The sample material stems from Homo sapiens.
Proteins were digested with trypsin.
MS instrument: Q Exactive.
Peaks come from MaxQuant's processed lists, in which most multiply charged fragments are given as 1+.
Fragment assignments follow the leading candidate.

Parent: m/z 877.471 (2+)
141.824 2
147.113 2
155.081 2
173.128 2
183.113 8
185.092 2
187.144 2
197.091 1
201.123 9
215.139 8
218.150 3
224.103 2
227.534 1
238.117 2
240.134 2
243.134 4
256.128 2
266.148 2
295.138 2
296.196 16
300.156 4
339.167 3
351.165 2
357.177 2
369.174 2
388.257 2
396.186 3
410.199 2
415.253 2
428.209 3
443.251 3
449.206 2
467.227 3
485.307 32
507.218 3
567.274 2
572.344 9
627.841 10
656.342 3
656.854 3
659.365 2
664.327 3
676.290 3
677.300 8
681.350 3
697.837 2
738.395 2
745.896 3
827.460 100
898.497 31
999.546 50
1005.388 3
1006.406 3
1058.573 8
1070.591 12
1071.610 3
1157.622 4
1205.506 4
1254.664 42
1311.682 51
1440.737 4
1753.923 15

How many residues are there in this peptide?
19 residues long.

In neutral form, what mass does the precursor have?
Applying (m/z − 1.00728) × 2 yields 1752.927 Da.

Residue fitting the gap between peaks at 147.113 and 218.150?
The gap comes to 71.037. The residue that fits is alanine (A), residue mass 71.037.

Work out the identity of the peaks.
827.460 = y(9)+, 1311.682 = y(15)+, 999.546 = y(11)+, 1254.664 = y(14)+, 485.307 = y(5)+, 898.497 = y(10)+, 296.196 = b(3)-H2O+, 1753.923 = precursor+, 1070.591 = y(12)+, 627.841 = y(14)++, 572.344 = y(6)+, 201.123 = b(2)+, 215.139 = internal-TL, 183.113 = b(2)-H2O+, 1440.737 = y(16)+, 300.156 = internal-LEG, 1157.622 = y(13)+, 243.134 = internal-LE, 443.251 = b(4)+, 218.150 = y(2)+, 656.342 = y(15)++, 357.177 = internal-PSAT, 256.128 = internal-PSA, 659.365 = y(7)+, 415.253 = a(4)+, 173.128 = a(2)+, 147.113 = y(1)+, 187.144 = internal-TL-CO, 185.092 = internal-PS, 388.257 = y(4)+, 238.117 = internal-PSA-H2O, 155.081 = internal-GP, 240.134 = internal-APA

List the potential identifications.
VTLEGPSATAPASSPGLAK, very high, 99%

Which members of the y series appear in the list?
y1, y2, y4, y5, y6, y7, y9, y10, y11, y12, y13, y14, y15 and y16.

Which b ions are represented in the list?
b2 and b4.

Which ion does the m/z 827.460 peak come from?
Identity of m/z 827.460: y(9)+ - the last 9 residues (PASSPGLAK), charge 1+.